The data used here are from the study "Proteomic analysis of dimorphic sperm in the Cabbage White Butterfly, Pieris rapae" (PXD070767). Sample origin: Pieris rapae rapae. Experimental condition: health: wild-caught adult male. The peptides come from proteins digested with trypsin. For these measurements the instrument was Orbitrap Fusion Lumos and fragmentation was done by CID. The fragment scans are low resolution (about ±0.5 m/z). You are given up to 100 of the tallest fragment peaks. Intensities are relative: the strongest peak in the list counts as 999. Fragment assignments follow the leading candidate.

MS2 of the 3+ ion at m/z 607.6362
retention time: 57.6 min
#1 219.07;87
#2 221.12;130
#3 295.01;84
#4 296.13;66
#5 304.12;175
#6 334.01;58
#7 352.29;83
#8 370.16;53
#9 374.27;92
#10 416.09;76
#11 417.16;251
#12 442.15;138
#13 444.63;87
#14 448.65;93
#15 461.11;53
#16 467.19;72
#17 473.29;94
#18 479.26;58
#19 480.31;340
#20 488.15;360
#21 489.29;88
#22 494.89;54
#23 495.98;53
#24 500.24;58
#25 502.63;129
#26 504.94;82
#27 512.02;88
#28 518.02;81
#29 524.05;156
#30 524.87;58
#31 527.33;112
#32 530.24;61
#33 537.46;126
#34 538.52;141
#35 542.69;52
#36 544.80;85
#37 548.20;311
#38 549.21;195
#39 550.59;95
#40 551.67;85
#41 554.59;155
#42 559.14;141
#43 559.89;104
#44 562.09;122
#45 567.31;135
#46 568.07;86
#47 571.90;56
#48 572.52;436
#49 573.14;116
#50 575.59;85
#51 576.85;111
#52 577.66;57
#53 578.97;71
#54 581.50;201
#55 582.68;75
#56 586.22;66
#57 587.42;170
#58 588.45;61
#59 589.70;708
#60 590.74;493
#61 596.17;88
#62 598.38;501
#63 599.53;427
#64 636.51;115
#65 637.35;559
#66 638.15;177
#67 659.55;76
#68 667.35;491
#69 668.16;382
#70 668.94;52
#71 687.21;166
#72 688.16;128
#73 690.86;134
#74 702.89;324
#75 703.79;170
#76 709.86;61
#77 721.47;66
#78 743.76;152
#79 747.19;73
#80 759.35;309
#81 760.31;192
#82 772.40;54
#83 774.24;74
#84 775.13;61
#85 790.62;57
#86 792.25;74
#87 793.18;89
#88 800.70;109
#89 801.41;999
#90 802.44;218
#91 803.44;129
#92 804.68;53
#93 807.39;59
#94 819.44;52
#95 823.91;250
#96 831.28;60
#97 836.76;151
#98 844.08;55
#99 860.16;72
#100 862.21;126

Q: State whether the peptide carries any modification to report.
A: Modified: yes (carbamidomethylation on C12).

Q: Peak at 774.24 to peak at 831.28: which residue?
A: The gap equals 57.04 and corresponds to glycine (G), which has a residue mass of 57.02.

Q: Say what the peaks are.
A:
* 304.12 = y2 +ER
* 417.16 = y3 +L
* 488.15 = y4 +A
* 587.42 = y5 +V
* 374.27 = y6^2 +C[+57.0215]
* 862.21 = y7 +D
* 467.19 = y8^2 +A
* 637.35 = y12^2
* 687.21 = y13^2 +V
* 548.20 = b5
* 774.24 = b7 +PE
* 831.28 = b8 +G
* 444.63 = b9^2 +G
* 480.31 = b10^2 +A
* 667.35 = b13^2 +DC[+57.0215]V
* 702.89 = b14^2 +A
* 759.35 = b15^2 +L
* 823.91 = b16^2 +E
* 530.24 = b5-18
* 489.29 = y4 isotope
* 588.45 = y5 isotope

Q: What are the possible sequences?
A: THIPVPEGGADC[+57.0215]VALER
ID confidence: firm, 99%

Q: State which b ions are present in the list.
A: b5, b7, b8, b9, b10, b13, b14, b15 and b16.